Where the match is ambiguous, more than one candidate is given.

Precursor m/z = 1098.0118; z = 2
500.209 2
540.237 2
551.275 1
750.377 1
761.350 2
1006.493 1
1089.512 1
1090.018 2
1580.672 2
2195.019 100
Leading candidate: SPNGPSPIATASGQSEYGFAEK
Chance of being right: 60%
Precursor neutral mass: 2194.009 Da
Peak annotations: precursor+ = 2195.019 | precursor-NH3++ iso1 = 1090.018 | b6+ = 540.237 | b8+ = 750.377 | precursor-NH3++ = 1089.512 | y5+ = 551.275

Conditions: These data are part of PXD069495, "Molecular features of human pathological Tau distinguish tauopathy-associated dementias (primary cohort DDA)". Sample species: Homo sapiens. Sample conditions: material: cerebral cortex; clinical group: chronic traumatic encephalopathy; extract: sarkosyl-insoluble fraction. The peptides result from digestion with trypsin. The instrument was timsTOF Pro.